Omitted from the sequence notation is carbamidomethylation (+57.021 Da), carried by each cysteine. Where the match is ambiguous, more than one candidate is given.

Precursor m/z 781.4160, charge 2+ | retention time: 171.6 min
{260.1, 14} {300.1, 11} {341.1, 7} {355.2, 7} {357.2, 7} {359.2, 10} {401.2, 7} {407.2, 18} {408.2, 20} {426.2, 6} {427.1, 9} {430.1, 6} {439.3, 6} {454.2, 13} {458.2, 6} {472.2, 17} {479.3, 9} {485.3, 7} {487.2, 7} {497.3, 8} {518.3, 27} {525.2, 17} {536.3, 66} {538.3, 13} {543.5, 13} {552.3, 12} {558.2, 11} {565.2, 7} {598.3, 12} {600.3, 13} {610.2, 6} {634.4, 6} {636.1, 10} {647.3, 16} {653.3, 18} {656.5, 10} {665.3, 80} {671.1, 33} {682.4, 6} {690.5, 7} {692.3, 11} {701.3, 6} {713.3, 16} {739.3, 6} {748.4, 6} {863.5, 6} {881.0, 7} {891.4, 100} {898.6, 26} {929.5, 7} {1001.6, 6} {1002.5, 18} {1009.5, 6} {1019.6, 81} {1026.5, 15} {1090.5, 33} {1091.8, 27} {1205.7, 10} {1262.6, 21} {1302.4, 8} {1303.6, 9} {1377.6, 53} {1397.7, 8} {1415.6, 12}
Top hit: IADGDAQLLEEFLK [confident]
Calculated mass: 1560.8035 Da; Explained intensity: 65%; Backbone bonds with an ion: 11 of 13; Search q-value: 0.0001; Neutral mass: 1560.817 Da; Order not fixed by the main ion series: I1-A2
Annotation: [(260.1, "y2"), (300.1, "b3"), (357.2, "b4"), (407.2, "y3"), (454.2, "b5-H2O"), (472.2, "b5"), (518.3, "y4-H2O"), (525.2, "b6-H2O"), (536.3, "y4"), (647.3, "y5-H2O"), (653.3, "b7-H2O"), (665.3, "y5"), (671.1, "b7"), (891.4, "y7"), (1001.6, "y8-H2O"), (1002.5, "y8-NH3"), (1009.5, "b10-NH3"), (1019.6, "y8"), (1026.5, "b10"), (1090.5, "y9"), (1205.7, "y10"), (1262.6, "y11"), (1377.6, "y12"), (1397.7, "b13-H2O"), (1415.6, "b13")]

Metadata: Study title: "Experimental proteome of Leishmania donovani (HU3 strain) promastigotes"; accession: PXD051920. Organism of origin: Leishmania donovani. Recorded for this sample: strain: HU3; material: promastigote cells; time: mid-logarithmic growth phase; medium: RPMI with 10% fetal bovine serum and hemin. Enzyme used for proteolysis: trypsin. What were the spectra measured on? LTQ Orbitrap Velos. Low-resolution MS/MS; allow 0.5 m/z on fragment masses.